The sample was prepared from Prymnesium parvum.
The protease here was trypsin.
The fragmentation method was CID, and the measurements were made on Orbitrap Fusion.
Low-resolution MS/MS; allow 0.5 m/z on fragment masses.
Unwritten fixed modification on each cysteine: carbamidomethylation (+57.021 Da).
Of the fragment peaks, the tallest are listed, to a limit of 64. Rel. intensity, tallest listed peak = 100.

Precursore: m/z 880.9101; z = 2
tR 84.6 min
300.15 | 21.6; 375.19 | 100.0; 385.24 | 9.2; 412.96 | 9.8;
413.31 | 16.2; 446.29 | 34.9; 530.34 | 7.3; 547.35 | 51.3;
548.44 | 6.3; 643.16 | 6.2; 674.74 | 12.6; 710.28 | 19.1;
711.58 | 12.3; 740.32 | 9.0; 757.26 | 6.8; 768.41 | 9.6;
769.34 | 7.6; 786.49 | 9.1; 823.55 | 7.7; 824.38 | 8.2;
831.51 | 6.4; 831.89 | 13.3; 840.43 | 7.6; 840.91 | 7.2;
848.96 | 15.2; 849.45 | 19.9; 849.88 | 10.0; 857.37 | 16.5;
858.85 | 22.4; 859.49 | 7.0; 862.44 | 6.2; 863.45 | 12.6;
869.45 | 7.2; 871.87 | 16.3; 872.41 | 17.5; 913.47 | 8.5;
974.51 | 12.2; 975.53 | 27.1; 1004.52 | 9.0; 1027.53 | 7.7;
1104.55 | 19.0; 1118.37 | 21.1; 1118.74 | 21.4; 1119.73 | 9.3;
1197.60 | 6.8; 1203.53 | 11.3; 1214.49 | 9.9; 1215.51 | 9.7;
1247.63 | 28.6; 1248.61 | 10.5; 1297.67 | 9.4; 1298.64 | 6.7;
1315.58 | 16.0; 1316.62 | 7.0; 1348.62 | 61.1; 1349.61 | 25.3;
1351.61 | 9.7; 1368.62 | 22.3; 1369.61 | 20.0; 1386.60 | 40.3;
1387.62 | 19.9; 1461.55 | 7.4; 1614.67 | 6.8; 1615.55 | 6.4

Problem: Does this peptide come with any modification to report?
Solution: Yep: oxidation on M8.

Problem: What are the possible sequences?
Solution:
#1 IGEITENM(+15.99)FYTAPMK | 99%

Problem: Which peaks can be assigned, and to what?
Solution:
| m/z | ion |
|---|---|
| 375.19 | y3+ |
| 1348.62 | y11+ |
| 547.35 | y5+ |
| 1386.60 | b12+ |
| 446.29 | y4+ |
| 1247.63 | y10+ |
| 1349.61 | y11+ M+1 |
| 1368.62 | b12-H2O+ |
| 300.15 | b3+ |
| 1118.74 | y9+ |
| 1387.62 | b12+ M+1 |
| 710.28 | y6+ |
| 857.37 | y7+ |
| 871.87 | precursor-H2O++ |
| 413.31 | b4+ |
| 1315.58 | b11+ |
| 674.74 | y11++ |
| 1248.61 | y10+ M+1 |
| 1214.49 | b10+ |
| 1297.67 | b11-H2O+ |
| 1119.73 | y9+ M+1 |
| 385.24 | a4+ |
| 740.32 | b7-NH3+ |
| 1004.52 | y8+ |
| 824.38 | y14++ |
| 840.43 | y7-NH3+ |
| 1461.55 | y12+ |
| 530.34 | y5-NH3+ |
| 1316.62 | b11+ M+1 |
| 757.26 | b7+ |
| 1614.67 | b14+ |
| 1197.60 | b10-NH3+ |
| 1615.55 | b14+ M+1 |
| 548.44 | y5+ M+1 |
| 643.16 | b6+ |

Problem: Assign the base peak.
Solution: m/z 375.19 is due to y3+, that is, the last 3 residues (PMK), charge 1+.

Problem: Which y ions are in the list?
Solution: y3, y4, y5, y6, y7, y8, y9, y10, y11, y12 and y14.

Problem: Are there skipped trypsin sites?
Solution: Count: 0.